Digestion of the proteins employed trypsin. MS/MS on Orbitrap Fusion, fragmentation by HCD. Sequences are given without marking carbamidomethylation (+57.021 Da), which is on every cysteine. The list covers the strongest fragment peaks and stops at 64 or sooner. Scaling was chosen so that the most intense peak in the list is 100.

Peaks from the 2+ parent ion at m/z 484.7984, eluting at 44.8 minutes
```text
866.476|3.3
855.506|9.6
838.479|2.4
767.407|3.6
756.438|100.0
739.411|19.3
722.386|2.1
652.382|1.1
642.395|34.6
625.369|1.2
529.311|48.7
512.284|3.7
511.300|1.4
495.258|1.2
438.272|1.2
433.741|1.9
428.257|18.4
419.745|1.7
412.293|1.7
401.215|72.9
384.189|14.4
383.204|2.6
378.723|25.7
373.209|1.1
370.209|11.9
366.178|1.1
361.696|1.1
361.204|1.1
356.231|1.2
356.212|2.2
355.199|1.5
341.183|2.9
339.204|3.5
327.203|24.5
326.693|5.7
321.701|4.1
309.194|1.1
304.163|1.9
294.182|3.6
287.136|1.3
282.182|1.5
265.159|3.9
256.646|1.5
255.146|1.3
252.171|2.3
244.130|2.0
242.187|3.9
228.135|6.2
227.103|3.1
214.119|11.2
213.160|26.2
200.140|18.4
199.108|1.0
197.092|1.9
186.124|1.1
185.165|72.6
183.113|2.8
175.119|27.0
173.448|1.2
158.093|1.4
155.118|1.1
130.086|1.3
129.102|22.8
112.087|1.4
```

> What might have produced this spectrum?
LVNLKPER - almost certain

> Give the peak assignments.
112.087 [imm. R-NH3] | 158.093 [y1-NH3] | 175.119 [y1] | 185.165 [a2] | 186.124 [int(VN-CO)] | 199.108 [int(PE-CO)] | 200.140 [int(NL-CO)] | 213.160 [b2] | 214.119 [int(VN)] | 227.103 [int(PE)] | 228.135 [int(NL)] | 242.187 [int(LK)] | 256.646 [y4-NH3++] | 265.159 [y4++] | 287.136 [y2-NH3] | 304.163 [y2] | 309.194 [b3-H2O] | 321.701 [y5++] | 327.203 [b3] | 355.199 [int(KPE)] | 356.231 [int(NLK)] | 370.209 [y6-NH3++] | 378.723 [y6++] | 383.204 [y3-H2O] | 384.189 [y3-NH3] | 401.215 [y3] | 419.745 [y7-NH3++] | 428.257 [y7++] | 511.300 [y4-H2O] | 512.284 [y4-NH3] | 529.311 [y4] | 625.369 [y5-NH3] | 642.395 [y5] | 739.411 [y6-NH3] | 756.438 [y6] | 838.479 [y7-NH3] | 855.506 [y7]

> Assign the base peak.
Ion y6 is the peak at m/z 756.438: the last 6 residues (NLKPER), charge 1+.

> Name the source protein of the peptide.
Cytosol non-specific dipeptidase (DNF10_01745, A0A323U016), residues 5 to 12 (shared; other genes: 1).

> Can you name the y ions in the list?
y1, y2, y3, y4, y5, y6 and y7.

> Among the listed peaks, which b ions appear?
b2 and b3.